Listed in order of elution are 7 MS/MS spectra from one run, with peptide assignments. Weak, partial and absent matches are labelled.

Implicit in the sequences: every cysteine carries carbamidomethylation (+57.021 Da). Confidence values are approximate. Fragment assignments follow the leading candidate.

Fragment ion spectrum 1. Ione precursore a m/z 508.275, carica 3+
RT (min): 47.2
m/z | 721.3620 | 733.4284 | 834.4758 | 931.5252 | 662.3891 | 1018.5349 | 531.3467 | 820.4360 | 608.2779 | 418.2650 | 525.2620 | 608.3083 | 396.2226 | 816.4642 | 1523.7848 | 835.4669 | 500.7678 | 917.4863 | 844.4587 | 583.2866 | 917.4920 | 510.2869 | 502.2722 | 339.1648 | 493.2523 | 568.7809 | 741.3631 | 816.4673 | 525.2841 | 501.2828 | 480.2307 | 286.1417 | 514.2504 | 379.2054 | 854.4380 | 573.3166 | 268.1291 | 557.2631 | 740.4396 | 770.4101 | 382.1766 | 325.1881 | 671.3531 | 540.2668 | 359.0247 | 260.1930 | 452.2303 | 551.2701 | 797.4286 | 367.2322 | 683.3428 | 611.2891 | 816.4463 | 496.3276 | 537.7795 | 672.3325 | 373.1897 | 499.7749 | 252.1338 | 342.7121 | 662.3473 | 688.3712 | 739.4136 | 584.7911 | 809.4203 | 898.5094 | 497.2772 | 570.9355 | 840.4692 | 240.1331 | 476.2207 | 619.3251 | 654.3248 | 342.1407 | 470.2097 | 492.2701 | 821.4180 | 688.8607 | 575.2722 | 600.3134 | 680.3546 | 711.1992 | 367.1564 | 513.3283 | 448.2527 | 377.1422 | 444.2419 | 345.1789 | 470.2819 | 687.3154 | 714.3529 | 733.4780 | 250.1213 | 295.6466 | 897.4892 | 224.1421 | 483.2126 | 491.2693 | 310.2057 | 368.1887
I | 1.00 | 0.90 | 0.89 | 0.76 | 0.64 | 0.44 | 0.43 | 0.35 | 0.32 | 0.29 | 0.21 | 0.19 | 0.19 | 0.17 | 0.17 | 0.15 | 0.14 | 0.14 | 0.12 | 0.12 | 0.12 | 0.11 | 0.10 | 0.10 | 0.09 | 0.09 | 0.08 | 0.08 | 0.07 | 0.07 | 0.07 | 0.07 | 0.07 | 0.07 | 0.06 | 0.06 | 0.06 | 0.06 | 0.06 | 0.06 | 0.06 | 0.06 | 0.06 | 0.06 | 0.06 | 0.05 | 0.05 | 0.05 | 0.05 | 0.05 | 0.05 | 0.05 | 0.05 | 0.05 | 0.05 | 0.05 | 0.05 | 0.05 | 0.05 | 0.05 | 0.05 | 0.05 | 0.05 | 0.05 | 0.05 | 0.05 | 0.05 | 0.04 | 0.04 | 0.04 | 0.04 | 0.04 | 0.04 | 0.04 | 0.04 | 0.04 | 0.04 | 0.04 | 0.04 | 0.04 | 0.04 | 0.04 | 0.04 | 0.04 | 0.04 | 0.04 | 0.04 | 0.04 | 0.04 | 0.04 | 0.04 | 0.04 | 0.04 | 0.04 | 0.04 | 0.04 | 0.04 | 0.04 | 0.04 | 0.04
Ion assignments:
260.1930: y2
496.3276: y4
739.4136: y6
840.4692: y7
897.4892: y8
499.7749: y9^2
525.2620: b5
683.3428: b7
688.8607: b13^2
491.2693: y9-NH3^2
224.1421: b2-H2O
325.1881: b3-H2O
396.2226: b4-H2O
608.3083: b6-H2O
502.2722: prec-H2O^3
Peptide call: QLTAE[-18.0106]TGTGWHVIK
Certainty: 20%
Not ruled out: QLT[-18.0106]AETGTGWHVIK 15%; QLTAET[-18.0106]GTGWHVIK 5%; another sequence or form 60%

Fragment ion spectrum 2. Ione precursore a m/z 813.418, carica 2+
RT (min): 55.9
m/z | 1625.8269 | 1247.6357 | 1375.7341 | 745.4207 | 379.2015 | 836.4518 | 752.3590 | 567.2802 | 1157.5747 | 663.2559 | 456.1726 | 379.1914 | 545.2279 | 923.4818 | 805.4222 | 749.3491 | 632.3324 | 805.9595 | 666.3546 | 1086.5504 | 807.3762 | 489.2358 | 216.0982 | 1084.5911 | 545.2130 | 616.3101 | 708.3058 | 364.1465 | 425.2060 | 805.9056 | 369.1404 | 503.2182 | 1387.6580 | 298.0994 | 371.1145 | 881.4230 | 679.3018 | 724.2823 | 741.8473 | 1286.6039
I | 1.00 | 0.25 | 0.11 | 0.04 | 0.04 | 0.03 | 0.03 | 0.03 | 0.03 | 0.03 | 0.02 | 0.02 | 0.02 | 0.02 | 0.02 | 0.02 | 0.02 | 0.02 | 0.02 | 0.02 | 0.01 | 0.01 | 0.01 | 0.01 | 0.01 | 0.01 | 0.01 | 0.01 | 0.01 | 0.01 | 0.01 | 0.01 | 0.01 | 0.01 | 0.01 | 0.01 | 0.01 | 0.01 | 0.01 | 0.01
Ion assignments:
632.3324: y5
745.4207: y6
1247.6357: y10
1375.7341: y11
379.2015: b3
881.4230: b7
567.2802: y9-NH3^2
489.2358: b8-NH3^2
1625.8269: prec
616.3101: internal PYNQI
Peptide call: YSKPYNQISEQLR
Certainty: 55%
Not ruled out: another sequence or form 45%

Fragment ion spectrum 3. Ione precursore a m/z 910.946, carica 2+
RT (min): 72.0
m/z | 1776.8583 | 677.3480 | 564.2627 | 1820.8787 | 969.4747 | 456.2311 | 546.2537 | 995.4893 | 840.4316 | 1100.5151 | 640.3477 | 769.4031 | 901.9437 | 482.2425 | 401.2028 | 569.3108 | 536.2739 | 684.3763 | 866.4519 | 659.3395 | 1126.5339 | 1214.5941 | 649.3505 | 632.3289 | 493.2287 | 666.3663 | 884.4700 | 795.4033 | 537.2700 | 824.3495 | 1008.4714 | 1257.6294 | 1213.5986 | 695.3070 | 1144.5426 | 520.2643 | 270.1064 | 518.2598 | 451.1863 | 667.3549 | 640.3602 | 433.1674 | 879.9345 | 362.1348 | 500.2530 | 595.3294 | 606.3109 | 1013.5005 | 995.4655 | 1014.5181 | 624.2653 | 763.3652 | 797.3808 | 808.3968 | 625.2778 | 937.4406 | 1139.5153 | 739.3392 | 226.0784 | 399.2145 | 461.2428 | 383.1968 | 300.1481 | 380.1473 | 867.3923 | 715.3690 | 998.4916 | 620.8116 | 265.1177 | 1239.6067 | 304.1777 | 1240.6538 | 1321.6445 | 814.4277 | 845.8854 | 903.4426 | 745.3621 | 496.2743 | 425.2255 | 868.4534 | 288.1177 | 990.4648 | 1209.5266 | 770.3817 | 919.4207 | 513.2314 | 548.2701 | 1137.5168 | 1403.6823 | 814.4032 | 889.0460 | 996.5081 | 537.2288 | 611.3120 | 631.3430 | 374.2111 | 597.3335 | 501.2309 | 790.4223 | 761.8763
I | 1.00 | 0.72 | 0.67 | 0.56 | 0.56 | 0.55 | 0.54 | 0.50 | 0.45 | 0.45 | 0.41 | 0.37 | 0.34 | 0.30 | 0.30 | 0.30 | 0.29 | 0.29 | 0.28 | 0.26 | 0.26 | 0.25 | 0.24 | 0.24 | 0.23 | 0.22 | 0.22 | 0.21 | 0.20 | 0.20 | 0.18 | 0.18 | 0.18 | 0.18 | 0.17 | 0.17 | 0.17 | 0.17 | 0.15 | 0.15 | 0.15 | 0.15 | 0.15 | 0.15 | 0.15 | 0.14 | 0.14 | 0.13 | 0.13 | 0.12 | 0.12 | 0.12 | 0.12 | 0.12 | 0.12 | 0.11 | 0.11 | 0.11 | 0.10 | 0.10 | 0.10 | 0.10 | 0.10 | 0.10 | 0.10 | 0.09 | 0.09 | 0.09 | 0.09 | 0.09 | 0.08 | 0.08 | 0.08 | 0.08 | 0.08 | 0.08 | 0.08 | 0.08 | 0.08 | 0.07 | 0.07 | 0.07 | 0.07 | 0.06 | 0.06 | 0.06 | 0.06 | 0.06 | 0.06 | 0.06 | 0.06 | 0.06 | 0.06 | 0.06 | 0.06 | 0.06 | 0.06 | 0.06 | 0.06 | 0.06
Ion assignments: no ion series assigned
Peptide call: none found

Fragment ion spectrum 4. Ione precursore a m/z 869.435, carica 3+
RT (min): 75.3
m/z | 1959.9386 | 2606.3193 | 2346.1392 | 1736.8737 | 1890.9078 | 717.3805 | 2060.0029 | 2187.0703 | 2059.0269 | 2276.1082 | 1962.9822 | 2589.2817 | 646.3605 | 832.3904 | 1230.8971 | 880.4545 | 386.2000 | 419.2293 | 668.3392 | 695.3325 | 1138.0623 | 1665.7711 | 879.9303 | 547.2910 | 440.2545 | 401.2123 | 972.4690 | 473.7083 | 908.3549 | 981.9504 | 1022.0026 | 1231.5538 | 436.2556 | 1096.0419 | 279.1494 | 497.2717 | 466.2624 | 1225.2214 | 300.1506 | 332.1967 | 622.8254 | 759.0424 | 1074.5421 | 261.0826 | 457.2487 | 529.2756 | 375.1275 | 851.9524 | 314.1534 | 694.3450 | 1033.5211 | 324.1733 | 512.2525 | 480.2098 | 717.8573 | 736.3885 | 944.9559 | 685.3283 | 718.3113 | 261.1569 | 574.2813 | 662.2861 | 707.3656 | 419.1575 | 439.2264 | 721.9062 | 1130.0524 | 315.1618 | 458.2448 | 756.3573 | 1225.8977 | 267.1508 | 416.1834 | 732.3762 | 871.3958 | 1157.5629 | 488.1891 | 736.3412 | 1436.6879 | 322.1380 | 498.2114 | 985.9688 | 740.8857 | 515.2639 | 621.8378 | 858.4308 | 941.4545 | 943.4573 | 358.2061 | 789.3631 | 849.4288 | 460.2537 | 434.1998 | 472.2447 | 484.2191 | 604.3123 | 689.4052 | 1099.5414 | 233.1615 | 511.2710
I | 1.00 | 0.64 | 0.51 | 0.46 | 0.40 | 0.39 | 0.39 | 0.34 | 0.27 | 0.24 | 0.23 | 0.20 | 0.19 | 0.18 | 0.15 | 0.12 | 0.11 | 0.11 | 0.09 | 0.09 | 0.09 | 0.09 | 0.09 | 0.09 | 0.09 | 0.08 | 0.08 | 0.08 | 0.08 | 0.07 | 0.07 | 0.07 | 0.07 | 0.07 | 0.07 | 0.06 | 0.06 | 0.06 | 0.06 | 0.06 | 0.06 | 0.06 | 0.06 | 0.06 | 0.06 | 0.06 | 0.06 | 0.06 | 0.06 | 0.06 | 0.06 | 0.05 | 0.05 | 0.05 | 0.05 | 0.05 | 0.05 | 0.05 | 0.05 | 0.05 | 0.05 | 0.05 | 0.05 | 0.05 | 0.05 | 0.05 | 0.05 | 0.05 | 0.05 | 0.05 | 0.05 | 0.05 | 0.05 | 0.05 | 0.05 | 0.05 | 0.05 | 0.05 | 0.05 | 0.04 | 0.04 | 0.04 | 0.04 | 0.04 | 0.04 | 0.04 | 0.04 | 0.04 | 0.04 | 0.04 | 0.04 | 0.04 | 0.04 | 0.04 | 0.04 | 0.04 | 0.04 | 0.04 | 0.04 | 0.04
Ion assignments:
466.2624: y4
695.3325: y7
832.3904: y8
736.3885: y14^2
879.9303: y17^2
2060.0029: y20
1138.0623: y22^2
759.0424: y22^3
2346.1392: y23
261.1569: b2
332.1967: b3
419.2293: b4
547.2910: b5
646.3605: b6
717.3805: b7
1099.5414: b22^2
972.4690: y19-NH3^2
1022.0026: y20-NH3^2
401.2123: b4-H2O
529.2756: b5-H2O
233.1615: a2
386.2000: internal ASQV
419.1575: internal AMDT
434.1998: internal FASQ
Peptide call: LFASQVAMDTAVEAVQIHGGN[+0.9840]GYVK
Certainty: 70%
Not ruled out: another sequence or form 30%

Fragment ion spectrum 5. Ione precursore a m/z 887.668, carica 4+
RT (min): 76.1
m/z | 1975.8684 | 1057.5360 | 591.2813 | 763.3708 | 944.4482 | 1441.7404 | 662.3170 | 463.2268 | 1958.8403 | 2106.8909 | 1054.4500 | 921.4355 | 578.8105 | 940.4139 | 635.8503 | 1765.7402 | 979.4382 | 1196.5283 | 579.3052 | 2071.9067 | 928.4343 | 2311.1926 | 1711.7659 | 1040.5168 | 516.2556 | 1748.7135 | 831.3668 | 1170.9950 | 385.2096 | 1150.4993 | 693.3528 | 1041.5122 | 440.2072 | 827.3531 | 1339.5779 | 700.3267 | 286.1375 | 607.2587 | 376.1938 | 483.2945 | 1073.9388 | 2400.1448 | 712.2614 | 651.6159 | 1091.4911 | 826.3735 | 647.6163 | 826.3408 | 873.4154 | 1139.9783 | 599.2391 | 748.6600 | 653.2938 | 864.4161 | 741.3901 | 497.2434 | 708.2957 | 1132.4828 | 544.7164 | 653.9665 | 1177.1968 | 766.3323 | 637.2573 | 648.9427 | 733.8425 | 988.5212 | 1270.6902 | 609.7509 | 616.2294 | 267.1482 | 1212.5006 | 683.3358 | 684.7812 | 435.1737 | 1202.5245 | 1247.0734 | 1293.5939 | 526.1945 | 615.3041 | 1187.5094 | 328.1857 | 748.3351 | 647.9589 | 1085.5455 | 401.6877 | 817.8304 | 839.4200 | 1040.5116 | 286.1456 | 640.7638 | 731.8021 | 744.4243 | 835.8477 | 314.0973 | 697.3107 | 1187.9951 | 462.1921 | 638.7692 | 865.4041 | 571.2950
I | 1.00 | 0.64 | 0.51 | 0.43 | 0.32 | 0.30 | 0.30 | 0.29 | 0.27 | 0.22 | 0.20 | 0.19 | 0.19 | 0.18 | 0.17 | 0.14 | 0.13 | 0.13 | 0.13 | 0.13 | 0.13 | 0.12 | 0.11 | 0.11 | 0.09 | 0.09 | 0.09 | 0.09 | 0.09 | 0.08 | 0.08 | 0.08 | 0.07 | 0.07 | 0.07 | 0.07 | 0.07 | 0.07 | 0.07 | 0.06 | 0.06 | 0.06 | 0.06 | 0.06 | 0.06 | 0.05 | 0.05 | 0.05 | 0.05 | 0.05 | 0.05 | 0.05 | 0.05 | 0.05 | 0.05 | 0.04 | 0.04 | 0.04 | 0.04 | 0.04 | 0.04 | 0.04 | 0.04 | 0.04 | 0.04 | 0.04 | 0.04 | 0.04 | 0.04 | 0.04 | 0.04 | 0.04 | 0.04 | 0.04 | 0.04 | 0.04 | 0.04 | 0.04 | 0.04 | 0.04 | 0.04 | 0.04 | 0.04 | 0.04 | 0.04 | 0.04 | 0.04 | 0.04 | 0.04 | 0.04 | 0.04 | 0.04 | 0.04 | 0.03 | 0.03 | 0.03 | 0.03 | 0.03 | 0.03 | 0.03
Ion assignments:
376.1938: y4
463.2268: y5
591.2813: y6
662.3170: y7
763.3708: y8
864.4161: y9
921.4355: y10
1150.4993: y12
826.3408: y17^2
1765.7402: y18
1975.8684: y20
2106.8909: y21
1139.9783: y23^2
1196.5283: y24^2
700.3267: b7
831.3668: b8
944.4482: b9
1057.5360: b10
1441.7404: b14
1132.4828: y12-H2O
731.8021: y15-NH3^2
817.8304: y17-NH3^2
1748.7135: y18-NH3
1958.8403: y20-NH3
979.4382: y20-H2O^2
1073.9388: y22-NH3^2
1187.5094: y24-H2O^2
1187.9951: y24-NH3^2
1293.5939: y26-H2O^2
440.2072: b5-NH3
1040.5116: b10-NH3
286.1375: internal IDG
328.1857: internal VID
385.2096: internal VIDG
Peptide call: AIGQSNEMLIVIDGMPINN[+0.9840]GNNTNDGTTAQSSGGR
Certainty: 65%
Not ruled out: AIGQSNEMLIVIDGMPINNGN[+0.9840]NTNDGTTAQSSGGR 15%; AIGQSNEMLIVIDGMPINNGNN[+0.9840]TNDGTTAQSSGGR 15%

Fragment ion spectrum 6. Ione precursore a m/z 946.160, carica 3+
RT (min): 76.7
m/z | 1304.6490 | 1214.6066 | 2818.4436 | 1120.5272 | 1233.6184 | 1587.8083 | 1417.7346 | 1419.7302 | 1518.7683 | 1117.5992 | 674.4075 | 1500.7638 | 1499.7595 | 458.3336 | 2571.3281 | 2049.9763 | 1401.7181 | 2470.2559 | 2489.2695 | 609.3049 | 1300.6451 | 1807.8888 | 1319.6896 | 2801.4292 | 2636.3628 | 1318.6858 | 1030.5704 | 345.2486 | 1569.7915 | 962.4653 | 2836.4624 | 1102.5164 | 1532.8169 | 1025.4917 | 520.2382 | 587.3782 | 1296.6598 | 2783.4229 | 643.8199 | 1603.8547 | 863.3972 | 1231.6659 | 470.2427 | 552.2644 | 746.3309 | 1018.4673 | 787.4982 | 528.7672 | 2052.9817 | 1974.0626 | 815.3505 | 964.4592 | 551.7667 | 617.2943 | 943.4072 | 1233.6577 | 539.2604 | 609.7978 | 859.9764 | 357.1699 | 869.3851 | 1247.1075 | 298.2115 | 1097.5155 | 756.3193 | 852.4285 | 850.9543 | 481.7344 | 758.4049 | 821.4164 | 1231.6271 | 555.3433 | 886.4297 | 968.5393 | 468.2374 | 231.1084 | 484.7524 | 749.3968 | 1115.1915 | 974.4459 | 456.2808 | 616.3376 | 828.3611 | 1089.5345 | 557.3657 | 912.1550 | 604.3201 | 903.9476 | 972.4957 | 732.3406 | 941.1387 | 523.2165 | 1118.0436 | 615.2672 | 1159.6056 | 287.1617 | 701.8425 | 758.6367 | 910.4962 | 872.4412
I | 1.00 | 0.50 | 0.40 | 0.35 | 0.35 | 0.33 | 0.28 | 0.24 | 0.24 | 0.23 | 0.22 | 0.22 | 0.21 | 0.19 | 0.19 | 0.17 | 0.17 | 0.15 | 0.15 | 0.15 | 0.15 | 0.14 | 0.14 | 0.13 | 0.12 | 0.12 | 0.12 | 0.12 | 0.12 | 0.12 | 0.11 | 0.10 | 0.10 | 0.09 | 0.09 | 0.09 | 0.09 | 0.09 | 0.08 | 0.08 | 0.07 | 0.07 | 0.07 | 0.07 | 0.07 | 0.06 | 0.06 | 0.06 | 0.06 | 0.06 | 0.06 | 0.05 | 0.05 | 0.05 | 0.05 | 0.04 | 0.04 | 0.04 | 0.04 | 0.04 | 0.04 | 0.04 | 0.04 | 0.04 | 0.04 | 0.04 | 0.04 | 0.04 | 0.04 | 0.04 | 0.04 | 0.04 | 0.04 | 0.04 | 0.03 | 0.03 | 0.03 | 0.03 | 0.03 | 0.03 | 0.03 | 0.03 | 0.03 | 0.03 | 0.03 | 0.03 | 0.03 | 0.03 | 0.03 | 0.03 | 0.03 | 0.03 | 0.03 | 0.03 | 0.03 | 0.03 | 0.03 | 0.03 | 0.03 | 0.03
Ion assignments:
345.2486: y3
458.3336: y4
587.3782: y5
674.4075: y6
787.4982: y7
1030.5704: y9
1117.5992: y10
1231.6659: y11
616.3376: y11^2
1318.6858: y12
1419.7302: y13
1532.8169: y14
1603.8547: y15
1974.0626: y19
2489.2695: y25
520.2382: b5
863.3972: b9
962.4653: b10
1120.5272: b12
1233.6184: b13
1304.6490: b14
1417.7346: b15
1518.7683: b16
2049.9763: b21
1214.6066: y11-NH3
1401.7181: y13-H2O
758.4049: y14-NH3^2
2571.3281: y26-NH3
231.1084: b2-H2O
1102.5164: b12-H2O
1500.7638: b16-H2O
1587.8083: b17-H2O
2836.4624: prec
298.2115: internal IAL
1319.6896: y12 iso1
Peptide call: FTVN[+0.9840]GGTANVGTIALTSNSNELSEIVVK
Certainty: 95%

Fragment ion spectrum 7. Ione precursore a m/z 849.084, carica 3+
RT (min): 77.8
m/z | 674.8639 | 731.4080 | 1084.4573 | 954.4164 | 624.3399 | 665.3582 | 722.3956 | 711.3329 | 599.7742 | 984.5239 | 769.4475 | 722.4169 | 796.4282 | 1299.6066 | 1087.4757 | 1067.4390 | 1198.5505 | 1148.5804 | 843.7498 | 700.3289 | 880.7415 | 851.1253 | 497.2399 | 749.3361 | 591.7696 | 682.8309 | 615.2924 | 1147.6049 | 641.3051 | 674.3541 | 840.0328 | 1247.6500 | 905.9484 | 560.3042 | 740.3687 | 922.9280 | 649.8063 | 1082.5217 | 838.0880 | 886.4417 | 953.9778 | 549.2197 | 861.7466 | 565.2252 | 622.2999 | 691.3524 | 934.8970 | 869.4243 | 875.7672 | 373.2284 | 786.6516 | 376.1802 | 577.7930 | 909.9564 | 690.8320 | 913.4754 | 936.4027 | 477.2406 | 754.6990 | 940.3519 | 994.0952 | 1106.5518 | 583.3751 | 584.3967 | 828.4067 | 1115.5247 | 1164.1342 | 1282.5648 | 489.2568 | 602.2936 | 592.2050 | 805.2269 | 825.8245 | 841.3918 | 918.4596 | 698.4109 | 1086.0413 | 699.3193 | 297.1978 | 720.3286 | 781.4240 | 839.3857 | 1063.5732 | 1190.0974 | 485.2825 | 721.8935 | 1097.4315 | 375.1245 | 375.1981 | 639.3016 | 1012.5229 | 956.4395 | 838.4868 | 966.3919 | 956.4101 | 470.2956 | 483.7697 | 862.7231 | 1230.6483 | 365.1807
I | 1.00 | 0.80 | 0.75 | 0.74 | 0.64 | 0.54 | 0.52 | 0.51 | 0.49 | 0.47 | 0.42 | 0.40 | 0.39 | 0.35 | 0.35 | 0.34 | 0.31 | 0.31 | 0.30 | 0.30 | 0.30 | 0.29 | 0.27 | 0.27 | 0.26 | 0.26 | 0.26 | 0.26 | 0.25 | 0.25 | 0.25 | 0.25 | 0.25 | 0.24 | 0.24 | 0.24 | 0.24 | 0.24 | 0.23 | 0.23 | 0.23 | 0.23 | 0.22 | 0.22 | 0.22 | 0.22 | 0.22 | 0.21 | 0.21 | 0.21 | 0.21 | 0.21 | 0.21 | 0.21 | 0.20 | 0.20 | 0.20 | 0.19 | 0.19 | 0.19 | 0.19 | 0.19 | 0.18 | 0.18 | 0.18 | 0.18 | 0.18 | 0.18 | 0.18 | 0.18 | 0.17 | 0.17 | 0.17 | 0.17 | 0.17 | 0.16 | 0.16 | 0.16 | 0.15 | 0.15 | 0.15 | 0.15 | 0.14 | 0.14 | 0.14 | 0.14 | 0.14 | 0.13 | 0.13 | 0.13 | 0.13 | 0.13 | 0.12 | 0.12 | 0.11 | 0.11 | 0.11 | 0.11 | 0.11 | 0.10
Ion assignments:
375.1981: y4
639.3016: y6
839.3857: y8
954.4164: y9
1198.5505: y11
599.7742: y11^2
1299.6066: y12
470.2956: b4
583.3751: b5
698.4109: b6
769.4475: b7
984.5239: b9
1147.6049: b10
674.3541: b12^2
796.4282: b14^2
918.4596: b16^2
953.9778: b17^2
1086.0413: b19^2
936.4027: y9-H2O
1067.4390: y10-H2O
1282.5648: y12-NH3
641.3051: y12-H2O^2
690.8320: y13-H2O^2
483.7697: b9-H2O^2
665.3582: b12-H2O^2
721.8935: b13-H2O^2
722.3956: b13-NH3^2
909.9564: b16-NH3^2
Peptide call: KIDLLDASQYVTIMN[+0.9840]EAYTNGGK
Certainty: 90%
Not ruled out: KIDLLDASQYVTIMNEAYTN[+0.9840]GGK 5%

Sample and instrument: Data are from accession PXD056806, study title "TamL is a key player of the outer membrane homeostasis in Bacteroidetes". The sample analysed here came from Flavobacterium johnsoniae. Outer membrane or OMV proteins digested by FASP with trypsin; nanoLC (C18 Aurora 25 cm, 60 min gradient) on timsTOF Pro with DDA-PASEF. Sample conditions: medium: CYE medium. The sample was digested using trypsin. MS used: timsTOF Pro.